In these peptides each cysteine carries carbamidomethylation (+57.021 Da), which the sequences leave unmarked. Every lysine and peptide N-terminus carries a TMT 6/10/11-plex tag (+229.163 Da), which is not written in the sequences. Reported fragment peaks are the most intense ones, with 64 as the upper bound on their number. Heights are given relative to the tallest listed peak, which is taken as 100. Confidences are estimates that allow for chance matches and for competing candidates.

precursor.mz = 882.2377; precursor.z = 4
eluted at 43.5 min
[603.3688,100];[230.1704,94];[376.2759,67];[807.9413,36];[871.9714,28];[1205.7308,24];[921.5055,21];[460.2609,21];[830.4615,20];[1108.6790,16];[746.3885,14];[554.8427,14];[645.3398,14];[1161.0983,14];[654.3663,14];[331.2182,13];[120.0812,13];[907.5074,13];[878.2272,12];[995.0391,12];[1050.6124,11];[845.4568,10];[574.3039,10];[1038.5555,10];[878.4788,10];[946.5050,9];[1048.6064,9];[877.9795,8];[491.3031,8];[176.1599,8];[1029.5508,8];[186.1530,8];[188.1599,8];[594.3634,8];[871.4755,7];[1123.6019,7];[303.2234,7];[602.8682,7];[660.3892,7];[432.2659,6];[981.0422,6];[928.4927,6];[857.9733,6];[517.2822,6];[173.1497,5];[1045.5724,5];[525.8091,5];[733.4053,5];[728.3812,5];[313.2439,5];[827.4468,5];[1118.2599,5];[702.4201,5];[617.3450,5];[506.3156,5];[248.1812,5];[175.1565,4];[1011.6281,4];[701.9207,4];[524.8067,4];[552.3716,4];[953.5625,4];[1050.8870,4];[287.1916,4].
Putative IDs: no peptide assigned

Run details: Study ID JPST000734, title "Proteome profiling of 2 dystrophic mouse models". The origin of the sample is Mus musculus. Experimental condition: strain: C57BL/6 background; material: tibialis anterior muscle; health: mixed: healthy and Duchenne muscular dystrophy models; time: 16 weeks of age; multiplexed genotypes: wild type, mdx, mdx52 (3 mice each); fraction: IEF fraction 59. Digestion protease: trypsin. The spectra come from Q Exactive, and fragmentation was by HCD.